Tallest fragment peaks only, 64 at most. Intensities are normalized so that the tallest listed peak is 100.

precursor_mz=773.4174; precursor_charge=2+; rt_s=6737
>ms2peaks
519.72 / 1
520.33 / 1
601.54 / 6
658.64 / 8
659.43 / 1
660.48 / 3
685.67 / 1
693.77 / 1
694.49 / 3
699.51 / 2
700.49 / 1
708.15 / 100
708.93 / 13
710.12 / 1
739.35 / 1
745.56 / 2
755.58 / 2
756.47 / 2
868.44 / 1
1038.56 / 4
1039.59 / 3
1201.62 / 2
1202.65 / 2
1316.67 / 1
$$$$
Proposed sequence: [TMTpro]-FTWEGLYNVL [highly likely]
Modifications: a TMTpro tag on the N-terminus; Molecular formula: C69[13C]7H109N13[15N]2O19; Theoretical neutral mass: 1544.8200 Da; Intensity explained: 7%; Bonds covered: 2 of 9; Protein match: Ubiquitin carboxyl-terminal hydrolase 11 (USP11, P51784); Protein positions: 626-635; Protein's organism: Homo sapiens; Measured neutral mass: 1544.820 Da
Marked peaks: 1038.56 (b6), 1201.62 (b7 +Y), 660.48 (y6-H2O), 1202.65 (b7 M+1)

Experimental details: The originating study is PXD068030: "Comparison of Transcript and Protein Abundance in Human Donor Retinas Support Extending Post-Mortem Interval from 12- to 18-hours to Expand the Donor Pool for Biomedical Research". organism=Homo sapiens. Recorded for this sample: material: retina (macular punch inferior to fovea); mixed in multiplex: post-mortem interval 12 h and 18 h, 7 donors; fraction: high pH fraction 31% acetonitrile. Cleavage enzyme: trypsin. Instrument: Orbitrap Eclipse, CID. MS2 resolution: low (0.5 m/z tolerance).